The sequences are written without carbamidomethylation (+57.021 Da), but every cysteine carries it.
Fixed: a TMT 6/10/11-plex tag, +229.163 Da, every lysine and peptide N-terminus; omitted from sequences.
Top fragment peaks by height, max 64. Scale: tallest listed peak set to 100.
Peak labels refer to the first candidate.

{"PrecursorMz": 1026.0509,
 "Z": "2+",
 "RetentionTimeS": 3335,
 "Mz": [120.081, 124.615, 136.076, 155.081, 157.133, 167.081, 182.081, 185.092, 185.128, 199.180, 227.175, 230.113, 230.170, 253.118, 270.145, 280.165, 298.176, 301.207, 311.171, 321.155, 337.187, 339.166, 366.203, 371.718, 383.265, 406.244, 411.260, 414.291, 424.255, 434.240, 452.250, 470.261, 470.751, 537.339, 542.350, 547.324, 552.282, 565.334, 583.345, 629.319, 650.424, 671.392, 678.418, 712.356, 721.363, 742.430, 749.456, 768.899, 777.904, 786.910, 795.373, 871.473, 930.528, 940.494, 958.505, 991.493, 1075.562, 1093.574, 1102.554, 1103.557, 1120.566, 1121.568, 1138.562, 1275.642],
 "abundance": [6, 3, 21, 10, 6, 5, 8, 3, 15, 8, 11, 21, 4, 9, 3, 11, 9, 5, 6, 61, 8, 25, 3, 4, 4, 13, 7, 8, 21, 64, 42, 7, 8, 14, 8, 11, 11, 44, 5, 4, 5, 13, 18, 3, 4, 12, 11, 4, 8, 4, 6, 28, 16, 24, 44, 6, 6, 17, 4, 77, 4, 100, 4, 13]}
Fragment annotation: [(182.081, "y_1+"), (253.118, "y_2+"), (366.203, "y_3+"), (930.528, "y_9+"), (301.207, "b_1+"), (414.291, "b_2+"), (542.350, "b_3+"), (671.392, "b_4+"), (742.430, "b_5+"), (871.473, "b_6+"), (958.505, "b_7+"), (1121.568, "b_8+"), (1275.642, "b_10+"), (940.494, "b_7-H2O+"), (1103.557, "b_8-H2O+"), (1093.574, "a_8+"), (155.081, "int PG"), (157.133, "int IA-CO"), (167.081, "int PS-H2O"), (185.092, "int PS"), (185.128, "int IA"), (199.180, "int LI-CO"), (227.175, "int LI"), (280.165, "int PSL-H2O"), (298.176, "int PSL"), (339.166, "int PGPS"), (411.260, "int PSLI"), (452.250, "int PGPSL"), (565.334, "int PGPSLI"), (136.076, "imm Y"), (230.170, "intact tag")]
Peptide matches:
* AIQEAESYPGPSLIIAY | 0.99
Theoretical neutral mass: 2050.0826 Da; Intensity explained: 63%; Source protein: Pyruvate:ferredoxin oxidoreductase (nifJ, A0ABX6NC80); Observed mass: 2050.087 Da

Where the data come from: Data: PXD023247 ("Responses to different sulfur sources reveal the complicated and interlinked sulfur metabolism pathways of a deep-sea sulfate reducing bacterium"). organism=Oceanidesulfovibrio marinus. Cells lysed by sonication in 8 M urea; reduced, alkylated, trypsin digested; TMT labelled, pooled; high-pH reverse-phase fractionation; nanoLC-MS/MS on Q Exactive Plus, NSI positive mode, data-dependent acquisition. Sample details: run type: fraction series; strain: CS1; material: cells. Protease: trypsin. The spectra come from Q Exactive Plus, and fragmentation was by HCD.